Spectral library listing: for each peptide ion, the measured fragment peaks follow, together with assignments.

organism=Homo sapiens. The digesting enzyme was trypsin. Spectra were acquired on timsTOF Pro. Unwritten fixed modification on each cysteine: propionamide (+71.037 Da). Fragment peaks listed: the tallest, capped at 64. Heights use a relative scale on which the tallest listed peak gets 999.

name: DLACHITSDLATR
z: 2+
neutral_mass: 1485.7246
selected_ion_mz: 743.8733
peaks:
- mz: 300.154
  int: 80
  label: "b3+"
- mz: 315.186
  int: 59
- mz: 324.168
  int: 55
- mz: 435.225
  int: 151
- mz: 460.290
  int: 439
  label: "y4+"
- mz: 506.234
  int: 84
- mz: 507.274
  int: 131
  label: "y9++"
- mz: 507.781
  int: 220
- mz: 549.766
  int: 76
- mz: 550.308
  int: 58
- mz: 558.772
  int: 113
- mz: 569.292
  int: 70
- mz: 569.795
  int: 138
- mz: 581.773
  int: 135
- mz: 581.794
  int: 54
- mz: 583.263
  int: 123
  label: "a5+"
- mz: 585.298
  int: 66
- mz: 588.324
  int: 74
- mz: 590.775
  int: 94
- mz: 594.297
  int: 236
  label: "y10++"
- mz: 594.801
  int: 254
  label: "y10++ iso1"
- mz: 595.766
  int: 73
- mz: 611.262
  int: 309
  label: "b5+"
- mz: 612.815
  int: 76
- mz: 613.808
  int: 63
- mz: 628.822
  int: 99
- mz: 629.815
  int: 130
  label: "y11++"
- mz: 630.319
  int: 225
- mz: 631.301
  int: 145
- mz: 647.822
  int: 63
- mz: 662.348
  int: 379
  label: "y6+"
- mz: 680.837
  int: 68
- mz: 686.354
  int: 149
  label: "y12++"
- mz: 687.844
  int: 61
- mz: 696.351
  int: 128
  label: "a6+"
- mz: 713.359
  int: 221
- mz: 721.871
  int: 61
- mz: 724.347
  int: 413
  label: "b6+"
- mz: 726.353
  int: 132
- mz: 727.874
  int: 55
- mz: 734.861
  int: 64
  label: "precursor-H2O++"
- mz: 735.366
  int: 211
- mz: 735.857
  int: 83
- mz: 736.846
  int: 91
- mz: 737.357
  int: 79
- mz: 737.874
  int: 100
- mz: 745.857
  int: 999
- mz: 746.333
  int: 100
- mz: 763.397
  int: 910
  label: "y7+"
- mz: 825.394
  int: 70
  label: "b7+"
- mz: 876.476
  int: 736
  label: "y8+"
- mz: 938.453
  int: 134
- mz: 956.449
  int: 136
- mz: 961.478
  int: 70
- mz: 979.493
  int: 57
- mz: 1013.535
  int: 284
  label: "y9+"
- mz: 1025.474
  int: 120
- mz: 1027.433
  int: 57
- mz: 1027.461
  int: 112
  label: "b9+"
- mz: 1043.477
  int: 63
- mz: 1098.520
  int: 72
- mz: 1116.539
  int: 64
- mz: 1175.565
  int: 60
- mz: 1188.580
  int: 89
Probability correct: 99%

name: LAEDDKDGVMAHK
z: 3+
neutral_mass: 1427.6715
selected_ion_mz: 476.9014
peaks:
- mz: 258.147
  int: 170
- mz: 266.168
  int: 318
- mz: 284.177
  int: 203
  label: "y2+"
- mz: 285.177
  int: 187
- mz: 286.088
  int: 126
- mz: 316.118
  int: 258
  label: "internal AED"
- mz: 320.180
  int: 153
- mz: 337.195
  int: 137
- mz: 340.143
  int: 209
  label: "internal MAH"
- mz: 355.215
  int: 198
  label: "y3+"
- mz: 359.155
  int: 124
  label: "internal DDK"
- mz: 374.201
  int: 124
- mz: 376.156
  int: 128
- mz: 393.195
  int: 136
- mz: 403.159
  int: 137
- mz: 405.236
  int: 128
- mz: 414.237
  int: 136
- mz: 418.230
  int: 124
- mz: 431.148
  int: 184
- mz: 443.244
  int: 291
- mz: 469.176
  int: 131
- mz: 470.239
  int: 152
- mz: 474.203
  int: 166
- mz: 475.253
  int: 130
- mz: 480.231
  int: 165
- mz: 486.248
  int: 338
  label: "y4+"
- mz: 486.299
  int: 200
- mz: 500.749
  int: 504
  label: "y9++"
- mz: 526.730
  int: 126
- mz: 531.220
  int: 137
- mz: 549.773
  int: 152
- mz: 551.260
  int: 140
- mz: 558.270
  int: 378
  label: "y10++"
- mz: 559.264
  int: 133
- mz: 567.199
  int: 179
- mz: 585.213
  int: 175
- mz: 602.304
  int: 161
- mz: 603.286
  int: 143
- mz: 605.272
  int: 133
- mz: 605.771
  int: 176
- mz: 611.255
  int: 271
- mz: 613.778
  int: 476
  label: "y11-H2O++"
- mz: 614.281
  int: 521
  label: "y11-NH3++"
- mz: 615.315
  int: 308
- mz: 619.293
  int: 126
- mz: 622.786
  int: 806
  label: "y11++"
- mz: 642.339
  int: 350
  label: "y6+"
- mz: 649.804
  int: 190
- mz: 656.255
  int: 184
- mz: 658.303
  int: 999
  label: "y12++"
- mz: 674.266
  int: 483
- mz: 692.298
  int: 140
- mz: 745.292
  int: 131
- mz: 757.367
  int: 766
  label: "y7+"
- mz: 804.363
  int: 139
- mz: 826.301
  int: 131
- mz: 830.354
  int: 209
- mz: 838.412
  int: 194
- mz: 844.360
  int: 241
  label: "b8+"
- mz: 872.332
  int: 133
- mz: 961.388
  int: 218
- mz: 969.409
  int: 132
- mz: 1000.491
  int: 150
  label: "y9+"
- mz: 1032.439
  int: 267
Probability correct: 99%

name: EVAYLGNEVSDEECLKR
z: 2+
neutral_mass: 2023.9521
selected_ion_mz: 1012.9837
peaks:
- mz: 282.146
  int: 637
  label: "b3-H2O+"
- mz: 301.160
  int: 125
- mz: 303.215
  int: 159
  label: "y2+"
- mz: 334.181
  int: 158
- mz: 413.243
  int: 127
- mz: 417.214
  int: 250
- mz: 435.224
  int: 343
  label: "a4+"
- mz: 445.213
  int: 219
  label: "b4-H2O+"
- mz: 446.233
  int: 129
- mz: 463.218
  int: 754
  label: "b4+"
- mz: 464.216
  int: 264
- mz: 464.228
  int: 154
- mz: 477.239
  int: 154
- mz: 531.289
  int: 218
- mz: 535.260
  int: 146
- mz: 549.316
  int: 206
- mz: 559.292
  int: 149
- mz: 575.287
  int: 130
  label: "y9++"
- mz: 577.311
  int: 266
- mz: 600.247
  int: 152
- mz: 687.323
  int: 171
- mz: 719.379
  int: 159
  label: "y5+"
- mz: 725.344
  int: 183
  label: "y12++"
- mz: 747.370
  int: 276
  label: "b7+"
- mz: 750.282
  int: 142
- mz: 765.367
  int: 170
- mz: 781.878
  int: 230
  label: "y13++"
- mz: 782.372
  int: 439
- mz: 783.397
  int: 170
- mz: 840.433
  int: 122
- mz: 845.512
  int: 127
- mz: 845.873
  int: 177
- mz: 848.430
  int: 243
  label: "y6+"
- mz: 863.404
  int: 163
  label: "y14++"
- mz: 863.908
  int: 391
- mz: 877.409
  int: 291
- mz: 879.408
  int: 140
- mz: 881.894
  int: 127
- mz: 898.916
  int: 132
- mz: 898.935
  int: 207
  label: "y15++"
- mz: 899.429
  int: 432
  label: "y15++ iso1"
- mz: 900.420
  int: 142
- mz: 905.346
  int: 151
- mz: 949.454
  int: 185
- mz: 949.968
  int: 122
- mz: 964.463
  int: 315
- mz: 964.480
  int: 125
- mz: 975.495
  int: 166
  label: "b9+"
- mz: 982.868
  int: 122
- mz: 1003.975
  int: 422
  label: "precursor-H2O++"
- mz: 1004.460
  int: 245
  label: "precursor-NH3++"
- mz: 1004.488
  int: 999
- mz: 1015.021
  int: 262
- mz: 1050.446
  int: 237
- mz: 1050.484
  int: 392
  label: "y8+"
- mz: 1065.523
  int: 129
- mz: 1149.553
  int: 662
  label: "y9+"
- mz: 1220.089
  int: 142
- mz: 1280.603
  int: 130
- mz: 1383.271
  int: 200
- mz: 1393.630
  int: 177
- mz: 1432.655
  int: 140
  label: "y12-NH3+"
- mz: 1449.689
  int: 305
  label: "y12+"
- mz: 1450.655
  int: 653
Probability correct: 99%

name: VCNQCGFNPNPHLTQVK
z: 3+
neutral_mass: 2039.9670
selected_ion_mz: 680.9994
peaks:
- mz: 246.128
  int: 124
  label: "a2+"
- mz: 274.123
  int: 301
  label: "b2+"
- mz: 379.171
  int: 91
- mz: 388.166
  int: 100
  label: "b3+"
- mz: 411.747
  int: 235
  label: "y7++"
- mz: 412.243
  int: 81
- mz: 417.157
  int: 88
  label: "internal CNQ"
- mz: 468.768
  int: 88
  label: "y8++"
- mz: 475.285
  int: 282
  label: "y4+"
- mz: 479.243
  int: 107
- mz: 492.237
  int: 94
- mz: 493.191
  int: 179
  label: "internal CGFN"
- mz: 499.207
  int: 93
- mz: 502.213
  int: 90
- mz: 508.783
  int: 100
  label: "y9-NH3++"
- mz: 517.295
  int: 250
  label: "y9++"
- mz: 517.787
  int: 97
- mz: 517.806
  int: 155
- mz: 562.656
  int: 82
- mz: 572.747
  int: 170
- mz: 574.315
  int: 248
  label: "y10++"
- mz: 574.809
  int: 127
- mz: 585.732
  int: 100
- mz: 586.768
  int: 115
- mz: 589.961
  int: 133
  label: "y15+++"
- mz: 610.267
  int: 86
- mz: 616.376
  int: 89
- mz: 621.250
  int: 245
- mz: 621.774
  int: 89
- mz: 622.278
  int: 175
- mz: 647.966
  int: 101
- mz: 660.293
  int: 187
- mz: 663.284
  int: 88
- mz: 666.358
  int: 228
- mz: 667.849
  int: 102
  label: "y12-NH3++"
- mz: 668.360
  int: 143
- mz: 670.315
  int: 102
- mz: 673.301
  int: 114
- mz: 675.326
  int: 201
  label: "precursor-NH3+++"
- mz: 675.669
  int: 82
- mz: 676.360
  int: 226
  label: "y12++"
- mz: 676.871
  int: 160
- mz: 682.662
  int: 87
- mz: 690.276
  int: 95
  label: "b5+"
- mz: 704.286
  int: 107
- mz: 755.368
  int: 264
- mz: 763.384
  int: 312
  label: "y13++"
- mz: 822.485
  int: 999
  label: "y7+"
- mz: 827.404
  int: 82
  label: "y14++"
- mz: 827.428
  int: 93
- mz: 832.406
  int: 146
- mz: 833.398
  int: 87
- mz: 867.411
  int: 97
- mz: 867.920
  int: 164
- mz: 876.416
  int: 110
- mz: 884.427
  int: 298
  label: "y15++"
- mz: 915.939
  int: 161
- mz: 936.517
  int: 87
- mz: 963.962
  int: 96
- mz: 970.423
  int: 81
- mz: 1033.586
  int: 709
  label: "y9+"
- mz: 1034.569
  int: 140
- mz: 1061.449
  int: 103
- mz: 1086.541
  int: 90
Probability correct: 99%